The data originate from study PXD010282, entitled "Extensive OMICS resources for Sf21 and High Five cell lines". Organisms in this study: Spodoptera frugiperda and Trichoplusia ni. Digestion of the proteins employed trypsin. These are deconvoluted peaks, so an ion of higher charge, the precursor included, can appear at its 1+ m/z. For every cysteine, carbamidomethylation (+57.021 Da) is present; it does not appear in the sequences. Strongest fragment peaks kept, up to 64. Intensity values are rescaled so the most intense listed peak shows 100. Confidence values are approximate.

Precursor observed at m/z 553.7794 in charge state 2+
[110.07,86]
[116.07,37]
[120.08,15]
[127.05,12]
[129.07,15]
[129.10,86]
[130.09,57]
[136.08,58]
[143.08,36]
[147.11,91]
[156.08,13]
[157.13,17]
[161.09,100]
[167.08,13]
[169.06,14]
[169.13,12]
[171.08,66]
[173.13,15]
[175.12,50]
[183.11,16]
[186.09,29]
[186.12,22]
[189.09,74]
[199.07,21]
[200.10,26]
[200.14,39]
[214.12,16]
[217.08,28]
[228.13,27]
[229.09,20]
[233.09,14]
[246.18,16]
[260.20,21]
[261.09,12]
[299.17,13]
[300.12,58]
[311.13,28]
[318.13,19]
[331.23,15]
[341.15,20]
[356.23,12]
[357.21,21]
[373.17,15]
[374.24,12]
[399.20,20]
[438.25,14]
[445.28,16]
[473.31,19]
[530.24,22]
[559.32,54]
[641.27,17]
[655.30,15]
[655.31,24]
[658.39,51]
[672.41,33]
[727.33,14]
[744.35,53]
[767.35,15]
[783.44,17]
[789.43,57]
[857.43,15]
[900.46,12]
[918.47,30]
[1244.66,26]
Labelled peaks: 147.11 y1 +K | 260.20 y2 +I | 331.23 y3 +A | 445.28 y4 +N | 559.32 y5 +N | 658.39 y6 +V | 789.43 y7 +M | 918.47 y8 +E | 189.09 b2 +TS | 318.13 b3 +E | 129.10 y1-H2O | 130.09 y1-NH3 | 900.46 y8-H2O | 171.08 b2-H2O | 161.09 a2 | 299.17 int NAI | 399.20 int VNNA
Leading candidate: TSEMVNNAIK
Est. probability: 99%
Modifications: none
Formula: C45H79N13O17S
Precursor mass error: +0.4 ppm
Matched intensity: 41%
Backbone bonds with an ion: 8 of 9
From protein: Late histone H1-like (LOC118278895, A0A9R0DHV2)
Species: Spodoptera frugiperda
Observed mass: 1105.544 Da
Order taken from the database: T1-S2